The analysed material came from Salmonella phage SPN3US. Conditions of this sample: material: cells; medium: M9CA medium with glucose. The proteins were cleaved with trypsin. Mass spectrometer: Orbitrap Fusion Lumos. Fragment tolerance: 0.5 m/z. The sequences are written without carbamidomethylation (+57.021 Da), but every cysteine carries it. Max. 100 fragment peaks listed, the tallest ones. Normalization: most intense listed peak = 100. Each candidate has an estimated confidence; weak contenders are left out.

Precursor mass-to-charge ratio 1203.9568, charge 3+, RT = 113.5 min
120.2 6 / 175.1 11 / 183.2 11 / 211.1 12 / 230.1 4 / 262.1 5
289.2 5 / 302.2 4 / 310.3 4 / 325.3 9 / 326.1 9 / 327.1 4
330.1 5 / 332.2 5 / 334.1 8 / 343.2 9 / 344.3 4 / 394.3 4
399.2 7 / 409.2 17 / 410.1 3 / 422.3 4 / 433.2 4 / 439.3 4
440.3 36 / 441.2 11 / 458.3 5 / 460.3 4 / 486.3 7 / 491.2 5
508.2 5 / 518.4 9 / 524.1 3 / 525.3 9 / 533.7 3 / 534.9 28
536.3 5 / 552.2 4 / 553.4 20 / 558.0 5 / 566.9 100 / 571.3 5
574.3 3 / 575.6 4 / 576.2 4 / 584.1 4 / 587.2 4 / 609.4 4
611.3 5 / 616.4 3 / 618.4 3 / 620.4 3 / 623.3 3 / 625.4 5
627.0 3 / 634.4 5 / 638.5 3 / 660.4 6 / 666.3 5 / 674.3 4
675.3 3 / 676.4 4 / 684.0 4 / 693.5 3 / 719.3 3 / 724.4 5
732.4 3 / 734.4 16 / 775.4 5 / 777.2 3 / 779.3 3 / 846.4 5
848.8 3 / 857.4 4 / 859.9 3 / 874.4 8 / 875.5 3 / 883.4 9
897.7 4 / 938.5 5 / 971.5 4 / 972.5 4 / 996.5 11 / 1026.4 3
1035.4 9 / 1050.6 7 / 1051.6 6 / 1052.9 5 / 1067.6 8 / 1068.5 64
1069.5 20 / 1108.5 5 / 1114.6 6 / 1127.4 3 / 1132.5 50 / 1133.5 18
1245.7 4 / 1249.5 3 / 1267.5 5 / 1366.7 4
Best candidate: TTFNQPGHLATVVAFDLPINDLIPPGM[+15.9949]PLDSFR [99%]
Precursor mass error: +4.1 ppm
Share of listed intensity explained: 36%
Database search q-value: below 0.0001
Observed mass: 3608.849 Da
Order taken from the database: T1-H8, T11-V13, A14-L22, G26-M27, P28-D30, S31-F32
Annotated peaks: 175.1: y1 | 409.2: y3 | 410.1: y3 iso1 | 518.4: y9++ | 525.3: b10-H2O++ | 566.9: y10++ | 734.4: y6 | 883.4: b8 | 938.5: y8 | 996.5: b9 | 1035.4: y9 | 1050.6: b10-NH3 | 1051.6: b10-NH3 iso1 | 1067.6: b10 | 1114.6: y10-H2O | 1132.5: y10 | 1133.5: y10 iso1 | 1245.7: y11 | 1366.7: b13